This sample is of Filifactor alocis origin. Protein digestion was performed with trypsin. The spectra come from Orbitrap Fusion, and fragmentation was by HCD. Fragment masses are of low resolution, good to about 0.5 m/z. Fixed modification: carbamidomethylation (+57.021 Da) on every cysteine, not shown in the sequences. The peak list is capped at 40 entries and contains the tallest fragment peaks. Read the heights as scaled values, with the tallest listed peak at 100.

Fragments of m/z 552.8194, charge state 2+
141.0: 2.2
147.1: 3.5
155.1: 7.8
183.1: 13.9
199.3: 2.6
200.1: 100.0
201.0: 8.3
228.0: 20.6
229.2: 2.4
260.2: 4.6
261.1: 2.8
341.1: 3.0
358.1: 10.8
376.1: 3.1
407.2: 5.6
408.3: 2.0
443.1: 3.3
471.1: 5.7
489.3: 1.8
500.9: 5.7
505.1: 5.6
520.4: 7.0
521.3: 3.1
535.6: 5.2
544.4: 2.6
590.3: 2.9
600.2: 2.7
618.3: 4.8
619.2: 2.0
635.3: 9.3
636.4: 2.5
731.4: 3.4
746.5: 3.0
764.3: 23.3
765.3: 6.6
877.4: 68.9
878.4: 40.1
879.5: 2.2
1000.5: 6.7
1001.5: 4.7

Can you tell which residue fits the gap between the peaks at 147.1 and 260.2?
With a residue mass of 113.1, leucine or isoleucine (L/I) matches the gap of 113.1.

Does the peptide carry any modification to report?
Nope.

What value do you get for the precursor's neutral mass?
From (m/z − 1.00728) × 2 we get 1103.624 Da.

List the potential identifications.
NILEDLFLK (secure)

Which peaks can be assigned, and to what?
147.1 = y1 | 200.1 = a2 | 228.0 = b2 | 260.2 = y2 | 341.1 = b3 | 407.2 = y3 | 408.3 = y3 isotope | 520.4 = y4 | 521.3 = y4 isotope | 618.3 = y5-NH3 | 619.2 = y5-NH3 isotope | 635.3 = y5 | 636.4 = y5 isotope | 746.5 = y6-H2O | 764.3 = y6 | 765.3 = y6 isotope | 877.4 = y7 | 878.4 = y7 isotope

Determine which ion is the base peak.
m/z 200.1 = a2; the first 2 residues (NI), charge 1+, minus CO.

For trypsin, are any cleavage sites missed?
No.